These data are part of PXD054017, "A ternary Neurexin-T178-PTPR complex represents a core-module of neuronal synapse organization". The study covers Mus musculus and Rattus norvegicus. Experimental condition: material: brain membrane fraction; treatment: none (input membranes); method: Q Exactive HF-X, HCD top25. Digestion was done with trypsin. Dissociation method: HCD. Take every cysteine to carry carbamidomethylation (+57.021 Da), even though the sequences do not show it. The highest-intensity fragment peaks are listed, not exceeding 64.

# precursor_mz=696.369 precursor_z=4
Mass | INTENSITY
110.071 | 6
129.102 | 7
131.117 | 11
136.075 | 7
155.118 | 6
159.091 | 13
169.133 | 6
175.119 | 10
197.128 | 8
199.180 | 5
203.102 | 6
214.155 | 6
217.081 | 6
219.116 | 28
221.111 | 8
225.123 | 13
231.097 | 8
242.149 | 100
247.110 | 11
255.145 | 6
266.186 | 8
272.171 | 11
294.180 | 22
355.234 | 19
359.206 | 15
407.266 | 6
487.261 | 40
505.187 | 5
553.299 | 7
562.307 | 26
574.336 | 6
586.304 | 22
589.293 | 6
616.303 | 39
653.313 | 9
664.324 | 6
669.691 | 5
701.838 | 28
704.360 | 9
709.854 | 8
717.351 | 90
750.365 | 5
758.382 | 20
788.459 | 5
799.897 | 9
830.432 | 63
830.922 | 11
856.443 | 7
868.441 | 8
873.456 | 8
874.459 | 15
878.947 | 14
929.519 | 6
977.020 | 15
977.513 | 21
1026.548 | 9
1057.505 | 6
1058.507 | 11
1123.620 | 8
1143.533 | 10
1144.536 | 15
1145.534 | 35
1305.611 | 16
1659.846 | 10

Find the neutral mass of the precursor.
Computed: 2781.447 Da. Method: (m/z − 1.00728) × 4.

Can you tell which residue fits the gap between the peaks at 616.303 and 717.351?
Observed 101.048, residue mass 101.048, matched to threonine (T).

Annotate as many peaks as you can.
immonium H at 110.071 | immonium Y at 136.075 | int. PV-28 at 169.133 | y1 at 175.119 | int. PV at 197.128 | int. TE-28 at 203.102 | a2 at 214.155 | b2-17 at 225.123 | int. TE at 231.097 | b2 at 242.149 | y2-17 at 255.145 | y2 at 272.171 | int. PPV at 294.180 | b3 at 355.234 | y3 at 359.206 | int. PPVI at 407.266 | y4 at 487.261 | int. PDEY at 505.187 | y10-18^2 at 553.299 | y10^2 at 562.307 | b15^3 at 586.304 | y5 at 616.303 | y6 at 717.351 | y7 at 830.432 | b15^2 at 878.947 | b17^2 at 977.020 | b17^2 M+1 at 977.513 | y9 at 1026.548 | b14 at 1659.846

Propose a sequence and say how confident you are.
IQIPDEYKGHHVLEPPVITEQSPR
Posterior probability: 99%
Competing matches: none close

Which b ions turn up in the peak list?
b2, b3, b14, b15 and b17.

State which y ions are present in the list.
y1, y2, y3, y4, y5, y6, y7, y9 and y10.

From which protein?
Neural cell adhesion molecule L1 (L1cam, P11627, Mus musculus), residues 20 to 43 (not unique: other genes encoding it, 2).

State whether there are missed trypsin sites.
Total missed: 1 (after K8).